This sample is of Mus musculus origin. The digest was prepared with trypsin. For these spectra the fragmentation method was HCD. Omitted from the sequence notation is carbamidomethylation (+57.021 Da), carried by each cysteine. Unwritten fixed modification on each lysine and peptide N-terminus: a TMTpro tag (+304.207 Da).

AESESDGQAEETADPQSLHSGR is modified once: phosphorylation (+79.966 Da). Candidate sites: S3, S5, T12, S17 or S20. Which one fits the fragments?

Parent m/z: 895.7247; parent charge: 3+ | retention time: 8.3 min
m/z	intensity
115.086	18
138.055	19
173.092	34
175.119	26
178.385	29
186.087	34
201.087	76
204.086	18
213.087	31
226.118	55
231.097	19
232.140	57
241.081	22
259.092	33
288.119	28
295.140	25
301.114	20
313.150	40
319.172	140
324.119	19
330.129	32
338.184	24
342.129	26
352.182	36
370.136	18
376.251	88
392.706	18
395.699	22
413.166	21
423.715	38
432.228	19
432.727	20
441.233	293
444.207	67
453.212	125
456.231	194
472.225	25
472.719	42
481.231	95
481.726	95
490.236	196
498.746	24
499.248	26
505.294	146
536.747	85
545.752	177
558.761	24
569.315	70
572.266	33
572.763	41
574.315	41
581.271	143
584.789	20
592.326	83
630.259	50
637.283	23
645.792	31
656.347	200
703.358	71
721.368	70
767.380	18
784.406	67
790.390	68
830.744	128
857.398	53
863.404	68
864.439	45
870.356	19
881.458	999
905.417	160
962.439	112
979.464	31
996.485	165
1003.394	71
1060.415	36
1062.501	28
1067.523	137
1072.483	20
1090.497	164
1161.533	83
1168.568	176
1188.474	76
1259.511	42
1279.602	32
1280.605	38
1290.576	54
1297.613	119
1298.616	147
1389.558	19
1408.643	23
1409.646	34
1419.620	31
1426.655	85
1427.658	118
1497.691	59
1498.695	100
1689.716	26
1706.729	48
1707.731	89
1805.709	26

b3 at 592.326 and b4 at 721.368: consistent with S5, not with S3. Agreement with y11 at 1168.568, y12 at 1297.613 and y13 at 1426.655 is found for S5 but not for T12. Take y8 2+ at 441.233, y6 at 656.347 and y8 at 881.458: this evidence fits S5 and not S17. S5 is the site: AESES(ph)DGQAEETADPQSLHSGR.

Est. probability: 90%
Alternatives: AES(ph)ESDGQAEETADPQSLHSGR, 5%
Fragment assignments, taking the likeliest candidate:
mz,ion
175.119,y1
232.140,y2
319.172,y3
456.231,y4
569.315,y5
656.347,y6
784.406,y7
392.706,y7 2+
881.458,y8
441.233,y8 2+
996.485,y9
498.746,y9 2+
1067.523,y10
1168.568,y11
584.789,y11 2+
1297.613,y12
1426.655,y13
1497.691,y14
376.251,b1
505.294,b2
592.326,b3
721.368,b4
1003.394,b6
1060.415,b7
1188.474,b8
1259.511,b9
767.380,y7-NH3
864.439,y8-NH3
432.228,y8-H2O 2+
979.464,y9-NH3
490.236,y9-NH3 2+
1279.602,y12-H2O
1408.643,y13-H2O
574.315,b3-H2O
703.358,b4-H2O
790.390,b5-H3PO4
870.356,b5-H2O
905.417,b6-H3PO4
962.439,b7-H3PO4
1090.497,b8-H3PO4
1161.533,b9-H3PO4
1290.576,b10-H3PO4
1419.620,b11-H3PO4
1706.729,b14-H3PO4
173.092,int(TA)
186.087,int(GQ)
201.087,int(AE)
213.087,int(DP)
226.118,int(PQ)
231.097,int(ET)
241.081,int(EE-H2O)
259.092,int(EE)
288.119,int(TAD)
295.140,int(PQS-H2O)
301.114,int(DGQ)
313.150,int(PQS)
330.129,int(AEE)
338.184,int(SLH)
432.727,y8-H2O 2+ 13C
499.248,y9 2+ 13C
1280.605,y12-H2O 13C
1298.616,y12 13C
1409.646,y13-H2O 13C
1427.658,y13 13C
1498.695,y14 13C
1707.731,b14-H3PO4 13C